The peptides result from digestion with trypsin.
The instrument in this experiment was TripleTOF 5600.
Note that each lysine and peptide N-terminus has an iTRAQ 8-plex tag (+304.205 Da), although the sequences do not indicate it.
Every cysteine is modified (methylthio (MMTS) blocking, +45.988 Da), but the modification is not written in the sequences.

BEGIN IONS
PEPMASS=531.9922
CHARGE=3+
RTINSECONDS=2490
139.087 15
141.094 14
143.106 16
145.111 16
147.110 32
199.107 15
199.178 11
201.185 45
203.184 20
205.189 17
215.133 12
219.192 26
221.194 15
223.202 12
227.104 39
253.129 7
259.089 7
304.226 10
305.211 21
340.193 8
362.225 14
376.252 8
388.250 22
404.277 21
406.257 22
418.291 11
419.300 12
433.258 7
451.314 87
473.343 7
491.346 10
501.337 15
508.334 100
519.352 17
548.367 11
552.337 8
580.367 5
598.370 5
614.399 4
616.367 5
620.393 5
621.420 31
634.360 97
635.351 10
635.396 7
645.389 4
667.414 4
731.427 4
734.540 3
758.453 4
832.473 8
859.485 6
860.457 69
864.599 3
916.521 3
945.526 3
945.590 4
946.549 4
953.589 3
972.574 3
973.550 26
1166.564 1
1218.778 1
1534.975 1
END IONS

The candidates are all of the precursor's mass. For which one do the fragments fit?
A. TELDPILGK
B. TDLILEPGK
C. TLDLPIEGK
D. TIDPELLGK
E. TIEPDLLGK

Option D. How many b and y ions match? 6 for A, 4 for B, 5 for C, 9 for D and 7 for E.

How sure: 99%
Interpreted peaks: 451.314 = y1 +K, 508.334 = y2 +G, 621.420 = y3 +L, 406.257 = b1 +T, 519.352 = b2 +I, 634.360 = b3 +D, 731.427 = b4 +P, 860.457 = b5 +E, 973.550 = b6 +L, 501.337 = b2-H2O, 616.367 = b3-H2O, 491.346 = a2, 305.211 = intact tag